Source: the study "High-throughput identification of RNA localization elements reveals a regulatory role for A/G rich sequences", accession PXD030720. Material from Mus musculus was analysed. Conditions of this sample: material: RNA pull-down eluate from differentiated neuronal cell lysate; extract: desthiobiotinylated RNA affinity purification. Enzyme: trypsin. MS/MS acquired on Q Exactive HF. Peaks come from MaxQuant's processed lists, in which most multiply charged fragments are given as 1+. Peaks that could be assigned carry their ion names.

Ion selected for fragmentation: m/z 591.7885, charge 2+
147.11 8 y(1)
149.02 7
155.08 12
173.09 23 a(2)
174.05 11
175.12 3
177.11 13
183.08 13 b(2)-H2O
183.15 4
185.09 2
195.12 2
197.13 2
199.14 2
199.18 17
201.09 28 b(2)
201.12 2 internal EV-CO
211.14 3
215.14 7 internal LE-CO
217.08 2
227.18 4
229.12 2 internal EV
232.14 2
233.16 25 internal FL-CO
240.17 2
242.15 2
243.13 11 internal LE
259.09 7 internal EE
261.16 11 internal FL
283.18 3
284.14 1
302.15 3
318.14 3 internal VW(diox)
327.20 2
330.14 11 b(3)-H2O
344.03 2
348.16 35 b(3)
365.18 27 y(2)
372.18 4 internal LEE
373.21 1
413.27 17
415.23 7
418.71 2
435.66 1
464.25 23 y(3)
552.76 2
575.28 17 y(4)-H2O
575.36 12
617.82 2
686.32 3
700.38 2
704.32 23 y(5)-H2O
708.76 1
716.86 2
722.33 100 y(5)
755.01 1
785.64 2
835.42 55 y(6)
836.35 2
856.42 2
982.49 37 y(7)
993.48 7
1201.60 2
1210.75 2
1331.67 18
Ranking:
- EAFLEEVW(diox)K, 0.90
PTMs: dioxidation on W8 | Formula: C55H79N11O18 | Calculated monoisotopic mass: 1181.5605 Da | Precursor error: +1.7 ppm | Intensity explained: 72% | Bonds covered: 6 of 8 | Measured neutral mass: 1181.562 Da